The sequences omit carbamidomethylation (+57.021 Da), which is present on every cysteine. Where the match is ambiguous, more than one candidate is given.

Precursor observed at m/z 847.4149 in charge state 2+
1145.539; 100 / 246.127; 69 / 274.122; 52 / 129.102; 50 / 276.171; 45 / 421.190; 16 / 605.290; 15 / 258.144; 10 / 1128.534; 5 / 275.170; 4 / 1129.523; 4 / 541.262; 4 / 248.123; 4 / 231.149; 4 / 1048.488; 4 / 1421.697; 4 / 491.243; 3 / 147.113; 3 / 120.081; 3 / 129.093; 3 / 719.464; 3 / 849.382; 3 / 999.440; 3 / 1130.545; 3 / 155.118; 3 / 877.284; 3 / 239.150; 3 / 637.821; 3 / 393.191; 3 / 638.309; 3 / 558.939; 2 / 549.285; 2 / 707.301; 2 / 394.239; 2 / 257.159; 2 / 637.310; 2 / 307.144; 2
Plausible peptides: {"CIFKPGASLDNSEQK": "99%"}
PTMs: only the fixed ones; Formula: C72H116N20O25S; Theoretical neutral mass: 1692.8141 Da; Intensity explained: 87%; Backbone bonds with an ion: 8 of 14; Protein match: Mitochondrial import inner membrane translocase subunit (NEMVEDRAFT_v1g230807, A7SRZ6); Order not shown by the fragments: C1-I2, G6-D10, S12-E13
What each peak is:
1145.539; 100 (y(11)) / 246.127; 69 (a(2)) / 274.122; 52 (b(2)) / 129.102; 50 (y(1)-H2O) / 276.171; 45 (int FK) / 421.190; 16 (b(3)) / 605.290; 15 (y(5)) / 258.144; 10 (y(2)-NH3) / 1128.534; 5 (?) / 275.170; 4 (y(2)) / 1129.523; 4 (?) / 541.262; 4 (int PGASLD) / 248.123; 4 (?) / 231.149; 4 (?) / 1048.488; 4 (y(10)) / 1421.697; 4 (?) / 491.243; 3 (y(4)) / 147.113; 3 (y(1)) / 120.081; 3 (F immonium) / 129.093; 3 (?) / 719.464; 3 (?) / 849.382; 3 (?) / 999.440; 3 (?) / 1130.545; 3 (?) / 155.118; 3 (?) / 877.284; 3 (?) / 239.150; 3 (?) / 637.821; 3 (?) / 393.191; 3 (a(3)) / 638.309; 3 (?) / 558.939; 2 (?) / 549.285; 2 (b(4)) / 707.301; 2 (?) / 394.239; 2 (?) / 257.159; 2 (y(2)-H2O) / 637.310; 2 (?) / 307.144; 2 (?)

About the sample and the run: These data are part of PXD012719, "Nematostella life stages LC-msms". In terms of species, the sample is from Nematostella vectensis. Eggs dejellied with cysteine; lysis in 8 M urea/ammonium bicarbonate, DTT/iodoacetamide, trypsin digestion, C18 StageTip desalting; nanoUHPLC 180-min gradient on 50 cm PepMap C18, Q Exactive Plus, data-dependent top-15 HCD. Proteolytic enzyme: trypsin. Note that fragments of known charge are reported as if singly charged.